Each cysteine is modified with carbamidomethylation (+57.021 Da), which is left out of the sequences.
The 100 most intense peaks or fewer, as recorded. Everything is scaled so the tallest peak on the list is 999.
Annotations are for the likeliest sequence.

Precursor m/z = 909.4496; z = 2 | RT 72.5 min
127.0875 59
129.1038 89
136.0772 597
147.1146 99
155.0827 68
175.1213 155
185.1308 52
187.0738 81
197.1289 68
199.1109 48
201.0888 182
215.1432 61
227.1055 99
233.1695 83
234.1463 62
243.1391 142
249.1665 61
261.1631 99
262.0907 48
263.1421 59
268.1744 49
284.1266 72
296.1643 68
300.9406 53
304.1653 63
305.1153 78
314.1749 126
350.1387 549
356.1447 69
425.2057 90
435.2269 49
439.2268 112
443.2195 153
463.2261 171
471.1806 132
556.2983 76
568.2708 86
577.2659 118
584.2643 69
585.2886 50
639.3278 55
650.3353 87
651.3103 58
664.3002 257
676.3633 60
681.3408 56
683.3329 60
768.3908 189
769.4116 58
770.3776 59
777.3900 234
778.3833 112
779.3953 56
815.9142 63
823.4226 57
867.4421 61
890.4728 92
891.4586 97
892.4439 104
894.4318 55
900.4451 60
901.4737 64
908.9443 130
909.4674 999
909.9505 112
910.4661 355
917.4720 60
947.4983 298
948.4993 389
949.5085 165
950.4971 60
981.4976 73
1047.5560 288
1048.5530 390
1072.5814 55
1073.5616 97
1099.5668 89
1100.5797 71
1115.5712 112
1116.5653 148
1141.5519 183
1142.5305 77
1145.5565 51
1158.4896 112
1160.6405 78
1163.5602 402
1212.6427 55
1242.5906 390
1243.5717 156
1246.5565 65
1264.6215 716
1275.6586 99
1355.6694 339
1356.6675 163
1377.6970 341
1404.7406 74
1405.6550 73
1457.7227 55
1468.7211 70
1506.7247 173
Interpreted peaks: 147.11 -> y1, 439.23 -> y3, 568.27 -> y4, 681.34 -> y5, 768.39 -> y6, 867.44 -> y7, 981.50 -> y8, 1141.55 -> y9, 1242.59 -> y10, 1355.67 -> y11, 1468.72 -> y12, 187.07 -> b2, 350.14 -> b3, 463.23 -> b4, 129.10 -> y1-H2O, 435.23 -> a4, 900.45 -> parent-H2O 2+, 136.08 -> imm. Y, 1356.67 -> y11 iso1
Proposed peptide: DAYILTCNVSLEYEK [0.99]
Modified residues: only the fixed ones | Formula: C80H124N18O28S | Monoisotopic mass: 1816.8553 Da | Cleavages seen: 12 of 14 | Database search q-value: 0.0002 | Protein match: T-complex protein 1 subunit zeta (CCT6A, P40227) | Position in protein: 227-241 | Species: Homo sapiens | Termini: one end was not made by the enzyme

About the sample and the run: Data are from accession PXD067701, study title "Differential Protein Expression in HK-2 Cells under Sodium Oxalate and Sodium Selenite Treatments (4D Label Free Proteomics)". The sample was taken from Homo sapiens. The sample: strain: HK-2; material: cells. The protein sample was treated with trypsin for digestion. Tandem mass spectra were obtained on Q Exactive by means of HCD fragmentation.